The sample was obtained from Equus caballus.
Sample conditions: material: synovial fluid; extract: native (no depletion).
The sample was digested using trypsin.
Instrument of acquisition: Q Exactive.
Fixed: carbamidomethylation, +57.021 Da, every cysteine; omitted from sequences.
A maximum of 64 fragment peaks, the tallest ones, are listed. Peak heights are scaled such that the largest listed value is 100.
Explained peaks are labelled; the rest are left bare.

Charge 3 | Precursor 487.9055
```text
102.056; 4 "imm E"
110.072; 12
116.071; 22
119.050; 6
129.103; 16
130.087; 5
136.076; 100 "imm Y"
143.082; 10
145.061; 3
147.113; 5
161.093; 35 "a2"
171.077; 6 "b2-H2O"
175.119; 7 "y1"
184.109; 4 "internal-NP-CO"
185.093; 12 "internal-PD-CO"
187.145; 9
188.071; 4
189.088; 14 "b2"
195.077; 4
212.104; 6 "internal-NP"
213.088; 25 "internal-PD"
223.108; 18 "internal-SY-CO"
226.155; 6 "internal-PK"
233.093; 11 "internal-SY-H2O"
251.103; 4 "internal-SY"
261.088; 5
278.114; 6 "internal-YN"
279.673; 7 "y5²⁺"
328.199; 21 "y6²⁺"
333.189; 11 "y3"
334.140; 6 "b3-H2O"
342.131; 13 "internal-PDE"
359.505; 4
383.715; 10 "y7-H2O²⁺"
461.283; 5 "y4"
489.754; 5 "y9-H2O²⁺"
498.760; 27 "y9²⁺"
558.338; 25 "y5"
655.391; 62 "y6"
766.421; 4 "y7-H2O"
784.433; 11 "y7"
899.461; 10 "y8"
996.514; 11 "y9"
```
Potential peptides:
  TSYNPDEPPKTGR (confidence 99%)
Mods: none | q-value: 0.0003 | From protein: Fibrinogen gamma chain (FGG, F6W2Y1) | Taxon: Equus caballus | Order taken from the database: T1-S2, Y3-N4, T11-G12